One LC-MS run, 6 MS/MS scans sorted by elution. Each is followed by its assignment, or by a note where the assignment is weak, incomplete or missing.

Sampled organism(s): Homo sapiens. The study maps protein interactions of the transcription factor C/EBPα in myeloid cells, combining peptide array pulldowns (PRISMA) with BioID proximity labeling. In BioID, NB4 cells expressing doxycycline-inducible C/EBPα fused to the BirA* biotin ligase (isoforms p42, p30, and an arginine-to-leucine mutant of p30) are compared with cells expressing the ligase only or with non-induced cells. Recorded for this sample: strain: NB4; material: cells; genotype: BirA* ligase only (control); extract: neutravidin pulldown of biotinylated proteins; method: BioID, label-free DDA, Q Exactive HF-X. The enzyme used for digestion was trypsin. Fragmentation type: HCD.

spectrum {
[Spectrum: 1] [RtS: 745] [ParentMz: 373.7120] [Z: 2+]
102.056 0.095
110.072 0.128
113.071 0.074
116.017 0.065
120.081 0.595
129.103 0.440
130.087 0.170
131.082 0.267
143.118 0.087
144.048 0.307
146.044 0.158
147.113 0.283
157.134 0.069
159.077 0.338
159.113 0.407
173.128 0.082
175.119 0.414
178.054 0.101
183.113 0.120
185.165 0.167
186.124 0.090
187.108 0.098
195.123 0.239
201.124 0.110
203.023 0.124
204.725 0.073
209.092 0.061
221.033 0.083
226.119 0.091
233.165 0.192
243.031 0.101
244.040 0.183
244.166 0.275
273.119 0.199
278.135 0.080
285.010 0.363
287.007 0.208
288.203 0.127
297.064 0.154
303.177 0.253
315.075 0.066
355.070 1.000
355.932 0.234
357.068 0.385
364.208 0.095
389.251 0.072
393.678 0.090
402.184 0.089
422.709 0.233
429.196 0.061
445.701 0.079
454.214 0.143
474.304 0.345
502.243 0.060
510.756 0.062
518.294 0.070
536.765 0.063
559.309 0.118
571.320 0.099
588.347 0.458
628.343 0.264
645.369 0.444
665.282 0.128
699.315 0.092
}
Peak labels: 175.12 [y1 +R] | 288.20 [y2 +I] | 474.30 [y4 +VS] | 588.35 [y5 +N] | 645.37 [y6 +G] | 159.08 [b2 +TG] | 273.12 [b3 +N] | 571.32 [y5-NH3] | 628.34 [y6-NH3] | 131.08 [a2]
First choice: TGNVSIR
Estimated confidence: probable, 95%
Other contenders: none close
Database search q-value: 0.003
Organism: Homo sapiens
Observed mass: 745.409 Da

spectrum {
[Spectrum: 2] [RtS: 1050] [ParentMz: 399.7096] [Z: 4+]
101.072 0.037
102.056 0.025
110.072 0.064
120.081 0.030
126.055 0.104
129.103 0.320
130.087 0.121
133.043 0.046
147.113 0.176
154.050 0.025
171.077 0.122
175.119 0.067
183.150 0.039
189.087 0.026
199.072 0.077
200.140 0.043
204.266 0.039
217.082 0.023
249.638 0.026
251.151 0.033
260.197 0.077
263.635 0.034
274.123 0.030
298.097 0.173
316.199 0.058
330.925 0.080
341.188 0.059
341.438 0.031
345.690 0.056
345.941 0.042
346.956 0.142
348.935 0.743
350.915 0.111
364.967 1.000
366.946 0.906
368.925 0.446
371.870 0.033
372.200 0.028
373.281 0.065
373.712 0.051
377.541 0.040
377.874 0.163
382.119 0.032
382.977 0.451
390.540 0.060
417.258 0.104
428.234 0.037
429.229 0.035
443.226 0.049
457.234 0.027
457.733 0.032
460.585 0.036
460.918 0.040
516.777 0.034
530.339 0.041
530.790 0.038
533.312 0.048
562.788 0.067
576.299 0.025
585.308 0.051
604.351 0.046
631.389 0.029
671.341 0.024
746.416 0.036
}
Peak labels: 175.12 [y1 +R] | 417.26 [y3 +NK] | 530.34 [y4 +I] | 631.39 [y5 +T] | 316.20 [y5++] | 746.42 [y6 +N(deam)] | 373.71 [y6++] | 516.78 [y9++ +GTQ] | 585.31 [y10++ +H] | 390.54 [y10+++] | 428.23 [y11+++ +L] | 460.59 [y12+++ +P] | 345.69 [y12++++] | 217.08 [b2 +ES] | 429.23 [y7-NH3++] | 576.30 [y10-H2O++] | 199.07 [b2-H2O] | 102.06 [a1] | 189.09 [a2] | 101.07 [immonium Q] | 110.07 [immonium H] | 345.94 [y12++++ 13C] | 460.92 [y12+++ 13C]
First choice: ESPLHGTQN(deam)TINKR
Estimated confidence: probable, 90%
Other contenders: none close
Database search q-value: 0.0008
Organism: Gallus gallus
Observed mass: 1594.809 Da

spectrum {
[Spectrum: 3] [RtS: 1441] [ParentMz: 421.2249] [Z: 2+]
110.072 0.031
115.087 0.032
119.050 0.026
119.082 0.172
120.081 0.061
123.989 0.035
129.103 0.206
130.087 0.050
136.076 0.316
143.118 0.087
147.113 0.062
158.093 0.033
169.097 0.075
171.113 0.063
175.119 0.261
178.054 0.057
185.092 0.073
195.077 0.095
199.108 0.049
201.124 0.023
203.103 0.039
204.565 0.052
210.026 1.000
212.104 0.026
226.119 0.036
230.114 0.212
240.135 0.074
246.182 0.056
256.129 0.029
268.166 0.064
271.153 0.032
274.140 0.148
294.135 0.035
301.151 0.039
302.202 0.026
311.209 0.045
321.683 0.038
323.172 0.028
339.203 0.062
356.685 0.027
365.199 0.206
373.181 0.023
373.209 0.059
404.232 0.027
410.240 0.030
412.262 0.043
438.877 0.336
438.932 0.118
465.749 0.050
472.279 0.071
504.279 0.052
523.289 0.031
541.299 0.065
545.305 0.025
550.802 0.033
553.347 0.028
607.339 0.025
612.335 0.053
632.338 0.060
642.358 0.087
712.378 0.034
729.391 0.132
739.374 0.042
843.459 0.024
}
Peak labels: 203.10 [y2 +TT(-h2o)] | 274.14 [y3 +A] | 373.21 [y4 +V] | 541.30 [y6 +PA] | 612.34 [y7 +A] | 230.11 [b2 +TQ] | 301.15 [b3 +A] | 185.09 [y2-H2O] | 256.13 [y3-H2O] | 523.29 [y6-H2O] | 212.10 [b2-H2O]
First choice: TQAPAVATT(-h2o)
Estimated confidence: outside chance, 20%
Other contenders: TQAPAVAT(-h2o)T, outside chance, 20%
Observed mass: 840.435 Da

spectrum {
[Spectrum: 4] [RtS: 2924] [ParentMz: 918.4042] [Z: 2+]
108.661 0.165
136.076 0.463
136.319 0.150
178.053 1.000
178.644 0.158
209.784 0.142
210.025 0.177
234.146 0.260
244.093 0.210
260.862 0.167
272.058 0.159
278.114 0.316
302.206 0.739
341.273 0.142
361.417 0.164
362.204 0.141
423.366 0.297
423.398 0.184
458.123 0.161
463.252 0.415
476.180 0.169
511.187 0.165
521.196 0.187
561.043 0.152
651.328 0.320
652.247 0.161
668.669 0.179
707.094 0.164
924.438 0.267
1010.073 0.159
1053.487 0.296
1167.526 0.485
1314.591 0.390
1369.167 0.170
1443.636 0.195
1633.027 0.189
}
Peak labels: 234.15 [y2 +SK] | 362.20 [y3 +Q] | 463.25 [y4 +T] | 651.33 [y6 +ST] | 924.44 [y8 +C(cam)L] | 1053.49 [y9 +E] | 1167.53 [y10 +N] | 1314.59 [y11 +F] | 1443.64 [y12 +E] | 278.11 [b3 +GGY] | 521.20 [b5 +NE] | 244.09 [int. NE] | 136.08 [immonium Y]
First choice: GGYNEFNEC(cam)LSTTQSK via the M+1 peak
Estimated confidence: secure, 99%
Other contenders: none close
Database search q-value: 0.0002
Organism: Homo sapiens
Observed mass: 1834.794 Da (M+1 peak)

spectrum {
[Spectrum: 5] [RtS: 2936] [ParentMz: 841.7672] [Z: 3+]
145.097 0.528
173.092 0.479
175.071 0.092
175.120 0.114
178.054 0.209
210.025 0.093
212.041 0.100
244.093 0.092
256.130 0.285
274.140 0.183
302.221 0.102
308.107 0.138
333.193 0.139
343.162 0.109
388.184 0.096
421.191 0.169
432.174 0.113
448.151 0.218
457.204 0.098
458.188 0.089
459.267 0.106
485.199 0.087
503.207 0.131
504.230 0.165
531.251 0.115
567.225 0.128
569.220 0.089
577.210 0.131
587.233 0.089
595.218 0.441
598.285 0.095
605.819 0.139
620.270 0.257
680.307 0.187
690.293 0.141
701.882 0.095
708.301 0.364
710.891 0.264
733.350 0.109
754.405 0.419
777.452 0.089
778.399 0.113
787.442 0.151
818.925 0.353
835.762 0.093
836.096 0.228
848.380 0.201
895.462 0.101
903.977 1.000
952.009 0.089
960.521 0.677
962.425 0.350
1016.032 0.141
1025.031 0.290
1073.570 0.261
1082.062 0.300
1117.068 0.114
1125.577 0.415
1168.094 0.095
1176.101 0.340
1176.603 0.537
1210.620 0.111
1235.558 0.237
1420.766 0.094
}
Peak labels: 333.19 [y2 +WK] | 620.27 [y5 +GDD] | 733.35 [y6 +I] | 848.38 [y7 +D] | 962.43 [y8 +N] | 531.25 [y9++ +V] | 1235.56 [y11 +SS]
First choice: EVLKTM(ox)WLLRSSVNDIGDDWK via the M+2 peak
Estimated confidence: probable, 85%
Other contenders: none close
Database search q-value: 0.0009
Organism: Gallus gallus
Observed mass: 2522.280 Da (M+2 peak)

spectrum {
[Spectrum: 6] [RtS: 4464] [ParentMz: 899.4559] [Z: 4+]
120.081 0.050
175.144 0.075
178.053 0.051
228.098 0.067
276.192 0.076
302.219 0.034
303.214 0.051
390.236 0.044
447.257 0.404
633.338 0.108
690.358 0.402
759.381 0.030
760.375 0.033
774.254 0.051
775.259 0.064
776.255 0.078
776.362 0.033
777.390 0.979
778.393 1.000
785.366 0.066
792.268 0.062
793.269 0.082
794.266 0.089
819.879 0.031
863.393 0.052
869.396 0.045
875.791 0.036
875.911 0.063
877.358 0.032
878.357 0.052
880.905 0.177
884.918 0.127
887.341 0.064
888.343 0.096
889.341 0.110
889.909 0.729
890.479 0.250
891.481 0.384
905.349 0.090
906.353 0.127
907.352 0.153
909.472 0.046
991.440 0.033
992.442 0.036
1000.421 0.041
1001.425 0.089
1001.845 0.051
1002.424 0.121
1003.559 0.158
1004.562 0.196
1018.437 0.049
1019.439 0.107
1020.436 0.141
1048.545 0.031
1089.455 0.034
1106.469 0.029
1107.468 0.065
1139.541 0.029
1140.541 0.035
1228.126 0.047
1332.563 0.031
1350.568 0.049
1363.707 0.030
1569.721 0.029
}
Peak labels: -
First choice: unidentified
Observed mass: 3593.794 Da